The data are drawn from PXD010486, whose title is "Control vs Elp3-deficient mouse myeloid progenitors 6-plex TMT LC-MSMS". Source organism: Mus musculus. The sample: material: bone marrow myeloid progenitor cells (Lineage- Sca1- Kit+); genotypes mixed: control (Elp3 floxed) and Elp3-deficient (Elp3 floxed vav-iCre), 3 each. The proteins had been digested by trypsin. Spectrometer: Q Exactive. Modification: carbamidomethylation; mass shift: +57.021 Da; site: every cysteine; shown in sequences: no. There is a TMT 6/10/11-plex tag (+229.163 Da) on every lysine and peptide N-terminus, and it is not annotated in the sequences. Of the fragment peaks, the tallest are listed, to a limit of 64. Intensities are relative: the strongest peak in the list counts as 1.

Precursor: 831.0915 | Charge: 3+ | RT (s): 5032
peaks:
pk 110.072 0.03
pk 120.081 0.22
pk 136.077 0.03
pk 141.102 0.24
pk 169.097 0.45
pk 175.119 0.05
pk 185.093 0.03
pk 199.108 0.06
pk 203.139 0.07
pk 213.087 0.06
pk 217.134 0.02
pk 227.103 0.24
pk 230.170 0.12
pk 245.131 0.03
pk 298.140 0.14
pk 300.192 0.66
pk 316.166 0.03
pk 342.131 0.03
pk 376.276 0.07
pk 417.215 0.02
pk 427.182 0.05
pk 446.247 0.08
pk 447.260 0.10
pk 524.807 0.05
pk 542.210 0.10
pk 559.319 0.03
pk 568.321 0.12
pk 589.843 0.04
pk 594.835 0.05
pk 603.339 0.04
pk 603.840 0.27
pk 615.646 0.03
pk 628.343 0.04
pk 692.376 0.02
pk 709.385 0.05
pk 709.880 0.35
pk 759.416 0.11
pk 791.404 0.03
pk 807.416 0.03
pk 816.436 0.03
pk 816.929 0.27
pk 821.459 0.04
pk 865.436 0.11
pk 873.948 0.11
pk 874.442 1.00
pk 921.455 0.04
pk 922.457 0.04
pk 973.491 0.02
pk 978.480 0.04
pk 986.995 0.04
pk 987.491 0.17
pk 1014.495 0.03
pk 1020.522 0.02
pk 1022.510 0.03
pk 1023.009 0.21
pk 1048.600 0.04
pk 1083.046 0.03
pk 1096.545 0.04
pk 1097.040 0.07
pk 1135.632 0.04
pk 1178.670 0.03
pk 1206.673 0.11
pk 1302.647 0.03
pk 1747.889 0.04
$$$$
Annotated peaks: 203.139 (y2+ +AL) | 300.192 (y3+ +P) | 447.260 (y4+ +F) | 446.247 (b2+ +TD) | 1048.600 (b6+) | 524.807 (b6++) | 1135.632 (b7+ +S) | 568.321 (b7++) | 1206.673 (b8+ +A) | 603.840 (b8++) | 709.880 (b10++ +PD) | 759.416 (b11++ +V) | 816.929 (b12++ +D) | 1747.889 (b13+ +D) | 874.442 (b13++) | 987.491 (b15++ +PE) | 1023.009 (b16++ +A) | 1096.545 (b17++ +F) | 559.319 (b7-H2O++) | 594.835 (b8-H2O++) | 865.436 (b13-H2O++) | 978.480 (b15-H2O++) | 1014.495 (b16-NH3++) | 141.102 (int AP-CO) | 169.097 (int AP) | 185.093 (int PD-CO) | 199.108 (int PE-CO) | 213.087 (int PD) | 217.134 (int FP-CO) | 227.103 (int PE) | 245.131 (int FP) | 298.140 (int PEA) | 316.166 (int AFP) | 342.131 (int DPE) | 427.182 (int PDVD) | 542.210 (int PDVDD) | 120.081 (F immonium) | 230.170 (whole tag) | 1097.040 (b17++ M+1)
Possible identities:
#1 TDKSSASAPDVDDPEAFPAL: 0.99
Modified residues: only the fixed ones | Molecular formula: C103[13C]8H173N23[15N]2O39 | Calculated mass: 2490.2532 Da | Bonds covered: 12 of 19 | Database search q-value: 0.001 | Organism: Mus musculus | Specificity: one end was not made by the enzyme